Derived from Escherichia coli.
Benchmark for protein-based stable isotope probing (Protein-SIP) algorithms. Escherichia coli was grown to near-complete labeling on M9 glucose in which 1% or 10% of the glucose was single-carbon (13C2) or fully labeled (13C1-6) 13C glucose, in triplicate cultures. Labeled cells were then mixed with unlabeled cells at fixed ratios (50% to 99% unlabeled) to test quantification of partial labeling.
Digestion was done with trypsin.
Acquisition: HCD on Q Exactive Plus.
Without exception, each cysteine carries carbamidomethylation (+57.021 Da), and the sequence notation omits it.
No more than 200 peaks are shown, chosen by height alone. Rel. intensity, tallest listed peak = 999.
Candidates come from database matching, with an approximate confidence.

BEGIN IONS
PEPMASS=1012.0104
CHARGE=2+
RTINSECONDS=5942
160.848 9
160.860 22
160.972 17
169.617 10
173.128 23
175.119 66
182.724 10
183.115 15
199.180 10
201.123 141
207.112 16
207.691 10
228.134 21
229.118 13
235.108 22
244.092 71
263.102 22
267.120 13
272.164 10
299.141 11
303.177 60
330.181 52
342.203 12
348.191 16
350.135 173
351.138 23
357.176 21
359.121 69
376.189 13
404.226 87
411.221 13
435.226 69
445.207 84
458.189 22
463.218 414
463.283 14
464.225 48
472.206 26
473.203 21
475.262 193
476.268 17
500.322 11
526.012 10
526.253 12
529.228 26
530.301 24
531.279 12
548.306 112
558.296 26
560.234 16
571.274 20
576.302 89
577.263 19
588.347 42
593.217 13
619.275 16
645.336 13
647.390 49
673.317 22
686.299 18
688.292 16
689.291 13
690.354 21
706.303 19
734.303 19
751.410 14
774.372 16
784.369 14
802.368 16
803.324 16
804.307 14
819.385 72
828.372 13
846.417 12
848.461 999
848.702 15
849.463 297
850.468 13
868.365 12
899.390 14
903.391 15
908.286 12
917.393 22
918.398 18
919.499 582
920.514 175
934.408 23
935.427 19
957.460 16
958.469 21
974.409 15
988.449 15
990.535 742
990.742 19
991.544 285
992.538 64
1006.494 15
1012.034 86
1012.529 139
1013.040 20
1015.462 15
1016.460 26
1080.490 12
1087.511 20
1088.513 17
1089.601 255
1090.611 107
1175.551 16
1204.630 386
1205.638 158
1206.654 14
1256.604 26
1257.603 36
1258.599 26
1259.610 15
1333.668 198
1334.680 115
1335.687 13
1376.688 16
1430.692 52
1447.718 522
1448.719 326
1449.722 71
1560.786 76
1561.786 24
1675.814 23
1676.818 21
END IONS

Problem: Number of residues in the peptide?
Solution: Residue count: 19.

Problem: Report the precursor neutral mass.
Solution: The neutral mass is 2022.006 Da, from (m/z − 1.00728) × 2.

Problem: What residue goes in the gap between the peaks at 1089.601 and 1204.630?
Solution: It works out to 115.029, which fits aspartate (D) (residue mass 115.027).

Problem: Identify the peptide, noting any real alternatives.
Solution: LSFDINEDVAAPYIATGAR
Chance of being right: 0.99

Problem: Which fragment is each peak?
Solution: a2 173.13; y1 175.12; b2-H2O 183.12; b2 201.12; int SF-CO 207.11; int IN 228.13; int DI 229.12; int SF 235.11; int NE 244.09; int FD 263.10; y3 303.18; b3-H2O 330.18; b3 348.19; int SFD 350.14; int SFD M+1 351.14; int INE 357.18; int NED 359.12; int FDI 376.19; y4 404.23; a4 435.23; b4-H2O 445.21; int NEDV 458.19; b4 463.22; b4 M+1 464.23; int DINE 472.21; y5 475.26; y5 M+1 476.27; a5 548.31; b5-H2O 558.30; b5 576.30; y6 588.35; b6-NH3 673.32; b6 690.35; y7 751.41; b7-NH3 802.37; b7 819.39; y8 848.46; y8 M+1 849.46; y8 M+2 850.47; b8-NH3 917.39; b8-NH3 M+1 918.40; y9 919.50; b8 934.41; y10 990.54; y10 M+1 991.54; y10 M+2 992.54; b9-H2O 1015.46; b9-NH3 1016.46; y11 1089.60; y11 M+1 1090.61; b11 1175.55; y12 1204.63; y12 M+1 1205.64; y13 1333.67; y13 M+1 1334.68; y13 M+2 1335.69; y14-NH3 1430.69; y14 1447.72; y14 M+1 1448.72; y14 M+2 1449.72; y15 1560.79; y15 M+1 1561.79; y16 1675.81; y16 M+1 1676.82

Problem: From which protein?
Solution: Phosphoribosylformylglycinamidine synthase (purL, Q8XA46), residues 1021 to 1039.

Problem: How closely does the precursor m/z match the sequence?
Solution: Calculation gives m/z 1012.0102, hence an error of +0.2 ppm.

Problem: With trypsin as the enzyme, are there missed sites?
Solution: No, none.

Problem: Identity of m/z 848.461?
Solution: For m/z 848.461, the assignment is y8: the last 8 residues (PYIATGAR), charge 1+.